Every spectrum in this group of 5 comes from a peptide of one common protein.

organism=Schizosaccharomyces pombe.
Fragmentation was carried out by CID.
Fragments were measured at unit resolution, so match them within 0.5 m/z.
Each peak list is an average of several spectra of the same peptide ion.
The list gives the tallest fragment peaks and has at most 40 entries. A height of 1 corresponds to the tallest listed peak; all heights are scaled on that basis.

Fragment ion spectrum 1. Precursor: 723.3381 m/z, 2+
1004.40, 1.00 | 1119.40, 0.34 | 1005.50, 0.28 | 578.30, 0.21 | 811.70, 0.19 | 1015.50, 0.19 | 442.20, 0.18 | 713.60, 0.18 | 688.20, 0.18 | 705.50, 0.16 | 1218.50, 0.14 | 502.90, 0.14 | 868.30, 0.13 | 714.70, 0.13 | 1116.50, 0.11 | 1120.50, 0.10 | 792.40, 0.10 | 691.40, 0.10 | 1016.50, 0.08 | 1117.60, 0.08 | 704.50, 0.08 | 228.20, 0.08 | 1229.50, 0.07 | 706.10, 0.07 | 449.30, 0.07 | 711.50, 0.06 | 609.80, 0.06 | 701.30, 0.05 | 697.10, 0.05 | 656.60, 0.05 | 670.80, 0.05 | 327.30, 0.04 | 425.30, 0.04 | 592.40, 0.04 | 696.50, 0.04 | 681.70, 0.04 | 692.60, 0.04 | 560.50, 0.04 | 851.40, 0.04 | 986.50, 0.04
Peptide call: LNVDPDTIEC[Carbamidomethyl]NR
Confidence: 99%
Explained peaks: 449.30 y3; 578.30 y4; 691.40 y5; 792.40 y6; 1004.40 y8; 502.90 y8++; 1119.40 y9; 1218.50 y10; 609.80 y10++; 228.20 b2; 327.30 b3; 442.20 b4; 868.30 b8; 986.50 y8-H2O; 425.30 b4-NH3; 851.40 b8-NH3; 692.60 y5 M+1; 1005.50 y8 M+1; 1120.50 y9 M+1

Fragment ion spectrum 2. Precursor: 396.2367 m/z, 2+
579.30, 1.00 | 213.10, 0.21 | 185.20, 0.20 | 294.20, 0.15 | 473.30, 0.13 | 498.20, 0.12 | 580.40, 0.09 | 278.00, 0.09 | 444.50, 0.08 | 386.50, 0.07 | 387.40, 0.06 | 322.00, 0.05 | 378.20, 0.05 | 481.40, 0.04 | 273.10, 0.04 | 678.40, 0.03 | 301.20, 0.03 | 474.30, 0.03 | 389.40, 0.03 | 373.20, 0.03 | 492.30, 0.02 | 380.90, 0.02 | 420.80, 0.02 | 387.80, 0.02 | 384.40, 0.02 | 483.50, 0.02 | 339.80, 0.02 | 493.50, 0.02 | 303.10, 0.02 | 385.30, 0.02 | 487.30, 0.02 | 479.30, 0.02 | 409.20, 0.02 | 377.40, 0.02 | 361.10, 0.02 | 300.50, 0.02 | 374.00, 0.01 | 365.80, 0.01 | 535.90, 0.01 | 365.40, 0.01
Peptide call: LVGIDFK
Confidence: 90%
Explained peaks: 294.20 y2; 409.20 y3; 579.30 y5; 678.40 y6; 213.10 b2; 498.20 b5; 185.20 a2; 580.40 y5 M+1

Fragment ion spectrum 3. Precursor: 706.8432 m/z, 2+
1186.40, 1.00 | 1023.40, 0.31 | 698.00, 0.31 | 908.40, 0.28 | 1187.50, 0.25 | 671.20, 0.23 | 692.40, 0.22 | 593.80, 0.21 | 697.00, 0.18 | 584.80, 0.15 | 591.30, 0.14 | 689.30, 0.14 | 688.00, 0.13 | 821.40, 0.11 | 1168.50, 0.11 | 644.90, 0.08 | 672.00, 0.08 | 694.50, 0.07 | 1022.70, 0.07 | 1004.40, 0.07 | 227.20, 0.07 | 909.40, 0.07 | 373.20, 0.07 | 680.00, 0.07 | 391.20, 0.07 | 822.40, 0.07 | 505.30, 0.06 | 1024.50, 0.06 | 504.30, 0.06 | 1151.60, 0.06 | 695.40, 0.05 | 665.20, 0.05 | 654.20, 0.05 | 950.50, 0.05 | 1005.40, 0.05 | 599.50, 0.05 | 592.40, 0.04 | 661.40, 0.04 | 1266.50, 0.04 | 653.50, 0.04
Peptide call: LLYDSETSIEDK
Confidence: 99%
Explained peaks: 391.20 y3; 504.30 y4; 591.30 y5; 692.40 y6; 821.40 y7; 908.40 y8; 1023.40 y9; 1186.40 y10; 593.80 y10++; 227.20 b2; 505.30 b4; 822.40 b7; 909.40 b8; 1022.70 b9; 1151.60 b10; 1266.50 b11; 1168.50 y10-H2O; 584.80 y10-H2O++; 1004.40 b9-H2O; 698.00 precursor-H2O++; 1024.50 y9 M+1; 1187.50 y10 M+1

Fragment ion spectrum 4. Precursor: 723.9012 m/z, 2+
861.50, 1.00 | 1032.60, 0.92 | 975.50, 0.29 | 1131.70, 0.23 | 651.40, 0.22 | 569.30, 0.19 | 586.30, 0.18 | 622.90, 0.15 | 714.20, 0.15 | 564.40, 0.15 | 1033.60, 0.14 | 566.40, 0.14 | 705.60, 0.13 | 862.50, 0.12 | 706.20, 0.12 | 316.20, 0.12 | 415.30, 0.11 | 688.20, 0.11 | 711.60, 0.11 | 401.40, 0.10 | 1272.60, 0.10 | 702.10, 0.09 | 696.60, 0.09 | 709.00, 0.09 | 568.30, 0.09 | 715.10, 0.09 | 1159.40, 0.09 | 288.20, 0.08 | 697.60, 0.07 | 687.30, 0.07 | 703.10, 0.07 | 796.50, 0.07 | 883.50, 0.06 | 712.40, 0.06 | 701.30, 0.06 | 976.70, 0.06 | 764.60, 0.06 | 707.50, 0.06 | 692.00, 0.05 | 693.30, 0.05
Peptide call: SDIVGNPISYLLR
Confidence: 99%
Explained peaks: 401.40 y3; 564.40 y4; 651.40 y5; 764.60 y6; 861.50 y7; 975.50 y8; 1032.60 y9; 1131.70 y10; 566.40 y10++; 622.90 y11++; 316.20 b3; 415.30 b4; 586.30 b6; 796.50 b8; 883.50 b9; 1272.60 b12; 568.30 b6-H2O; 569.30 b6-NH3; 862.50 y7 M+1; 1033.60 y9 M+1

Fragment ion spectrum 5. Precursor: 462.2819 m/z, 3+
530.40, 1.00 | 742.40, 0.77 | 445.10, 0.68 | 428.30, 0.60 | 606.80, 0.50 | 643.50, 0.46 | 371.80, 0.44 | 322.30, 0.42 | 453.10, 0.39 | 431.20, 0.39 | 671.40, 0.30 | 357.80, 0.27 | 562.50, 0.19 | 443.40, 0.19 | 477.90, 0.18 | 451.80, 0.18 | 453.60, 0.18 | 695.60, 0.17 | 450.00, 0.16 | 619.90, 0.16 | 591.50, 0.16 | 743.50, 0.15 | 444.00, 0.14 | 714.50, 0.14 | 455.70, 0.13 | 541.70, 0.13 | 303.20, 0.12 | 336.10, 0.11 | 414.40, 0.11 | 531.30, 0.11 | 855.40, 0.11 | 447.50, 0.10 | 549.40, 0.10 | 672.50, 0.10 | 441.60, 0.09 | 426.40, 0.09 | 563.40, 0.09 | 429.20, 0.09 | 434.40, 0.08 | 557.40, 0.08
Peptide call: NFKPALAIVQVGK
Confidence: 99%
Explained peaks: 303.20 y3; 431.20 y4; 530.40 y5; 643.50 y6; 322.30 y6++; 714.50 y7; 357.80 y7++; 414.40 y8++; 450.00 y9++; 562.50 y11++; 671.40 b6; 742.40 b7; 371.80 b7++; 428.30 b8++; 477.90 b9++; 591.50 b11++; 619.90 b12++; 531.30 y5 M+1; 672.50 b6 M+1; 743.50 b7 M+1

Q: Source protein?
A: C-1-tetrahydrofolate synthase, mitochondrial (ade9, O43007).

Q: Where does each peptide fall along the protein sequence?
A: NFKPALAIVQVGK (65-77), LVGIDFK (94-100), SDIVGNPISYLLR (204-216), LNVDPDTIECNR (549-560), LLYDSETSIEDK (852-863).

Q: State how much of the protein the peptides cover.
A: Of 972 residues, they cover 57 (6%).